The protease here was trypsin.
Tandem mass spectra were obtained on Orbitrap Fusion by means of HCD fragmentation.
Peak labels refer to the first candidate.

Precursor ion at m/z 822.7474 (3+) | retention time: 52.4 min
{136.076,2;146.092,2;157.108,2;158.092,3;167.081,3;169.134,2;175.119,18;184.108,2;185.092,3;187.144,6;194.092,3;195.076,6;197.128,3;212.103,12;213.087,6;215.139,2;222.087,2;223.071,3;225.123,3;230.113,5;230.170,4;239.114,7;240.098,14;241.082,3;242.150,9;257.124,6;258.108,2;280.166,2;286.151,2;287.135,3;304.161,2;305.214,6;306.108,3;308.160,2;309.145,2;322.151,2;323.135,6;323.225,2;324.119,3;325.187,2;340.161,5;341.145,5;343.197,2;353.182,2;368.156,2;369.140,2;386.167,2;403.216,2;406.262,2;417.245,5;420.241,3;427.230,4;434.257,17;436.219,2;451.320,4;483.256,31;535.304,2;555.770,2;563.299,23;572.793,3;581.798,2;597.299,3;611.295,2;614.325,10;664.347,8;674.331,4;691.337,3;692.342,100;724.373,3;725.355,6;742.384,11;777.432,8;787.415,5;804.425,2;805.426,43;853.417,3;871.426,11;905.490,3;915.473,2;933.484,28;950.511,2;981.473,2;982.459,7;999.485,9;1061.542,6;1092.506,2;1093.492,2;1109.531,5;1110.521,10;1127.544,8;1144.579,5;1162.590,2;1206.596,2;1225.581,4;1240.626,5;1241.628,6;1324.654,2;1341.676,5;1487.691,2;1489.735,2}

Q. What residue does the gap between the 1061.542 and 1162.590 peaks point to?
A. Peak-to-peak difference 101.048; matches threonine (T), residue mass 101.048.

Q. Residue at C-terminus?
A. R, that is, arginine.

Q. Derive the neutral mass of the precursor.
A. Using (m/z − 1.00728) × 3, the mass is 2465.220 Da.

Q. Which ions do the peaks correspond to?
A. {"y1 +R": 175.119, "y2 +E": 304.161, "y3 +L": 417.245, "b1 +[TMTpro]-E": 434.257, "b2 +E": 563.299, "b3 +E": 692.342, "b4 +L": 805.426, "b5 +Q": 933.484, "b6 +Q": 1061.542, "b7 +T": 1162.590, "y1-H2O": 157.108, "y1-NH3": 158.092, "y2-H2O": 286.151, "y2-NH3": 287.135, "y5-CH4SO": 614.325, "y6-CH4SO": 742.384, "y7-CH4SO": 871.426, "y8-CH4SO": 999.485, "y9-CH4SO": 1127.544, "y10-CH4SO": 1240.626, "y11-CH4SO": 1341.676, "b3-H2O": 674.331, "b4-H2O": 787.415, "b5-H2O": 915.473, "b7-H2O": 1144.579, "a1": 406.262, "a2": 535.304, "a3": 664.347, "a4": 777.432, "a5": 905.490, "TL-CO internal": 187.144, "TL-H2O internal": 197.128, "QT-H2O internal": 212.103, "TL internal": 215.139, "QT internal": 230.113, "QE-H2O internal": 240.098, "LQ internal": 242.150, "QQ internal": 257.124, "QE internal": 258.108, "QTL-H2O internal": 325.187, "QTL internal": 343.197, "QQE-H2O internal": 368.156, "QQE internal": 386.167, "whole tag": 305.214, "y10-CH4SO iso1": 1241.628}

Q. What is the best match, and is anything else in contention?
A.
1. [TMTpro]-EEELQQTLQQEQNM[Oxidation]LER, 90%

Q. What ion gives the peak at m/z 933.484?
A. Peak m/z 933.484 -> b5: the first 5 residues (EEELQ), charge 1+.

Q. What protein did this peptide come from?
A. Plectin (Plec, P30427), residues 2202 to 2218.